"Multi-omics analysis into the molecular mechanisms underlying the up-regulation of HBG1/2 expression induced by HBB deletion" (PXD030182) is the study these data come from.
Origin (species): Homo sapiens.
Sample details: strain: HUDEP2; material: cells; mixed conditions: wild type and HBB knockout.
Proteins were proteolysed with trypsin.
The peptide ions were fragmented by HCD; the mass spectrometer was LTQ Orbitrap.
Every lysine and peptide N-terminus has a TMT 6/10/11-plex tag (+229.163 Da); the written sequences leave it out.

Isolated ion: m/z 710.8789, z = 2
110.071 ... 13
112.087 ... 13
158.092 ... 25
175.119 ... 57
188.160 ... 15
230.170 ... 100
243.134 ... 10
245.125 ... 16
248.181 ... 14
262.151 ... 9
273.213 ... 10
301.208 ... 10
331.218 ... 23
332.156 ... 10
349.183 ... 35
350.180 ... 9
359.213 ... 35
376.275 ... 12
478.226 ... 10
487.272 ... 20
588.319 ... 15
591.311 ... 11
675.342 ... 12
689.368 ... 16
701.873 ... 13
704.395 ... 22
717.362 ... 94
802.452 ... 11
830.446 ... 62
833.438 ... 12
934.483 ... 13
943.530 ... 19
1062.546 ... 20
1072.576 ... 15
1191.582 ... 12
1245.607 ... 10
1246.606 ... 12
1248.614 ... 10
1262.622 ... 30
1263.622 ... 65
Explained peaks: 175.119 is y1 +R | 262.151 is y2 +S | 349.183 is y3 +S | 478.226 is y4 +E | 591.311 is y5 +L | 704.395 is y6 +I | 833.438 is y7 +E | 934.483 is y8 +T | 1062.546 is y9 +Q | 359.213 is b1 +E | 487.272 is b2 +Q | 588.319 is b3 +T | 717.362 is b4 +E | 830.446 is b5 +I | 943.530 is b6 +L | 1072.576 is b7 +E | 158.092 is y1-NH3 | 245.125 is y2-NH3 | 332.156 is y3-NH3 | 331.218 is a1 | 689.368 is a4 | 802.452 is a5 | 701.873 is p-H2O++ | 243.134 is EI internal | 112.087 is imm. R-NH3 | 230.170 is tag ion
Rank 1: EQTEILESSR
Match confidence: very high
Formula: C56[13C]4H102N15[15N]O23 | Theoretical neutral mass: 1419.7408 Da | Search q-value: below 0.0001 | Source protein: Zinc finger CCCH domain-containing protein 13 (ZC3H13, Q5T200) | Protein's organism: Homo sapiens | Measured neutral mass: 1419.743 Da